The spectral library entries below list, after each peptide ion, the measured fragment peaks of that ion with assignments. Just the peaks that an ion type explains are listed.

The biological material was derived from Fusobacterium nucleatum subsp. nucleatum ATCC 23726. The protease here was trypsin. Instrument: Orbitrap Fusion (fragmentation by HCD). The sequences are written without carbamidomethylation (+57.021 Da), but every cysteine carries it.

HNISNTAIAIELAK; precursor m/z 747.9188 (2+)
129.102 : 57 [y1-H2O+]
130.086 : 29 [y1-NH3+]
147.113 : 59 [y1+]
200.140 : 25 [y2-H2O+]
218.150 : 40 [y2+]
235.083 : 24 [b2-NH3+]
252.110 : 100 [b2+]
331.235 : 24 [y3+]
347.183 : 49 [b3-H2O+]
365.194 : 24 [b3+]
369.680 : 15 [b7++]
426.223 : 30 [b8++]
460.278 : 29 [y4+]
461.742 : 25 [b9++]
573.361 : 17 [y5+]
644.399 : 30 [y6+]
738.354 : 48 [b7+]
851.438 : 28 [b8+]
905.451 : 14 [b9-NH3+]
922.481 : 61 [b9+]
1130.640 : 23 [y11+]
1164.599 : 19 [b11+]
Chance of being right: 0.99

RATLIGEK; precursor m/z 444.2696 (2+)
101.107 : 3 [Imm-K]
102.055 : 30 [Imm-E]
112.087 : 4 [Imm-R-NH3]
129.102 : 80 [y1-H2O+]
130.086 : 80 [y1-NH3+]
147.113 : 76 [y1+]
159.077 : 7 [internal GE-CO]
187.072 : 10 [internal GE]
197.129 : 4 [internal TL-H2O]
211.119 : 8 [b2-NH3+]
215.139 : 3 [internal TL]
228.146 : 3 [b2+]
258.145 : 29 [y2-H2O+]
276.156 : 9 [y2+]
301.199 : 3 [a3+]
312.167 : 7 [b3-NH3+]
315.167 : 7 [y3-H2O+]
329.194 : 16 [b3+]
333.178 : 31 [y3+]
414.283 : 44 [a4+]
424.268 : 3 [b4-H2O+]
425.252 : 14 [b4-NH3+]
435.265 : 8 [parent-H2O++]
435.759 : 4 [parent-NH3++]
442.278 : 100 [b4+]
446.262 : 7 [y4+]
527.368 : 63 [a5+]
538.336 : 7 [b5-NH3+]
555.362 : 31 [b5+]
584.389 : 24 [a6+]
595.358 : 13 [b6-NH3+]
612.384 : 76 [b6+]
713.432 : 83 [a7+]
724.402 : 5 [b7-NH3+]
741.427 : 36 [b7+]
Chance of being right: 0.99